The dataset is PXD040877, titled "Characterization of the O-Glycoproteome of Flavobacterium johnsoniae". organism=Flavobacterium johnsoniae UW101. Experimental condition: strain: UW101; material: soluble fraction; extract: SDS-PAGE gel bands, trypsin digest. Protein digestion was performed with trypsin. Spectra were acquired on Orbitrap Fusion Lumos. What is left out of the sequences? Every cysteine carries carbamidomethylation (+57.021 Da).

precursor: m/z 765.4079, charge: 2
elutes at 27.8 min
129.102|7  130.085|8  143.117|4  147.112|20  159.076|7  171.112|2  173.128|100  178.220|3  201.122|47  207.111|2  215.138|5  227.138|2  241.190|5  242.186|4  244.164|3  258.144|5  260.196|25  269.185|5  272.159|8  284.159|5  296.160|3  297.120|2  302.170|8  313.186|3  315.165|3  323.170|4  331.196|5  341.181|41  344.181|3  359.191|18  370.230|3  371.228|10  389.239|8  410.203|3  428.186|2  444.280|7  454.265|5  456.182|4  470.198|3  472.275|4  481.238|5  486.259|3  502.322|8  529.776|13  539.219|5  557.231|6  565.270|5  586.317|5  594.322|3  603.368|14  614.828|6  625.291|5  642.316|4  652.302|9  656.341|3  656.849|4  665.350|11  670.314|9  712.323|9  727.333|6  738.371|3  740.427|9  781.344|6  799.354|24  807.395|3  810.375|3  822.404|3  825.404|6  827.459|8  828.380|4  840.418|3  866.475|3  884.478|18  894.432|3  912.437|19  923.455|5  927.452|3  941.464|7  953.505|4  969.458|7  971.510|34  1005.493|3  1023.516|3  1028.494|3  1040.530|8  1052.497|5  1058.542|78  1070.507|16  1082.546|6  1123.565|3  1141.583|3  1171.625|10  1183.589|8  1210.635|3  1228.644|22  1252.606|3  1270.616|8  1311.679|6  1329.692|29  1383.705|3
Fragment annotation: 147.112 y1, 260.196 y2, 389.239 y3, 502.322 y4, 603.368 y5, 740.427 y6, 827.459 y7, 884.478 y8, 971.510 y9, 486.259 y9^2, 1058.542 y10, 529.776 y10^2, 1171.625 y11, 586.317 y11^2, 1228.644 y12, 614.828 y12^2, 1329.692 y13, 665.350 y13^2, 201.122 b2, 302.170 b3, 359.191 b4, 472.275 b5, 927.452 b10, 1028.494 b11, 1141.583 b12, 1270.616 b13, 1383.705 b14, 129.102 y1-H2O, 130.085 y1-NH3, 242.186 y2-H2O, 371.228 y3-H2O, 866.475 y8-H2O, 953.505 y9-H2O, 1040.530 y10-H2O, 1210.635 y12-H2O, 1311.679 y13-H2O, 656.341 y13-H2O^2, 284.159 b3-H2O, 341.181 b4-H2O, 454.265 b5-H2O, 1123.565 b12-H2O, 1252.606 b13-H2O, 173.128 a2, 331.196 a4, 444.280 a5, 143.117 GL-CO internal, 159.076 TG internal, 171.112 GL internal, 215.138 IT internal, 258.144 GLS internal, 272.159 ITG internal, 344.181 TIE internal, 481.238 HTIE internal
Leading candidate: SITGLSSGSHTIEIK, confident, 99%
Molecular formula: C65H112N18O24 | Theoretical neutral mass: 1528.8097 Da | Matched intensity: 73% | Bonds covered: 13 of 14 | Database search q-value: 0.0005 | Protein: SprB (sprB, A1E5U5) | Species: Flavobacterium johnsoniae | Residues whose order the peaks leave open: S1-I2